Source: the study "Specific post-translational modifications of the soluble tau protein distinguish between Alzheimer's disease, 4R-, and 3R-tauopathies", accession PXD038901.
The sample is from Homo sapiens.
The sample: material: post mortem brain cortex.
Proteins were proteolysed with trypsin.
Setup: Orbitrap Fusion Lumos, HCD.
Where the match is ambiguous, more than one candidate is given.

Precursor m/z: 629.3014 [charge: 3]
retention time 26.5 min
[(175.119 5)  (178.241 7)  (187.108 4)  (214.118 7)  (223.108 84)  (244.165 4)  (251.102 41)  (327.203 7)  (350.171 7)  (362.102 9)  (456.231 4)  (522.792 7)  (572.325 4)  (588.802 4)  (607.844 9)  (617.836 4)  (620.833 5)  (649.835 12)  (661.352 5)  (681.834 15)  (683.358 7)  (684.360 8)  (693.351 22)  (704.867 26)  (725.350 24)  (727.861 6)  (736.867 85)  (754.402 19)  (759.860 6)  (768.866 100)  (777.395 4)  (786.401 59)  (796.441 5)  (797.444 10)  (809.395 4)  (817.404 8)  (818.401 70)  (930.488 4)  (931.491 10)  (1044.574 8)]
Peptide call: SYVSSGEM(+15.99)M(+15.99)VGGLAPGRR
Confidence: probable, 85%
Mods: oxidation on M8 and oxidation on M9 | Chemical formula: C77H128N24O27S2 | Theoretical neutral mass: 1884.8822 Da | Precursor mass error: +0.1 ppm | Precursor neutral mass: 1884.882 Da | Order taken from the database: S1-Y2, G6-E7, M8-R17
Assigned peaks:
175.119 y1
187.108 VS internal
214.118 VGG internal
223.108 a2
251.102 b2
327.203 VGGL internal
350.171 b3
588.802 y11(2+)
649.835 y13-64(2+)
681.834 y13(2+)
693.351 y14-64(2+)
725.350 y14(2+)
736.867 y15-64(2+)
759.860 y15-18(2+)
768.866 y15(2+)
786.401 y16-64(2+)
809.395 y16-18(2+)
818.401 y16(2+)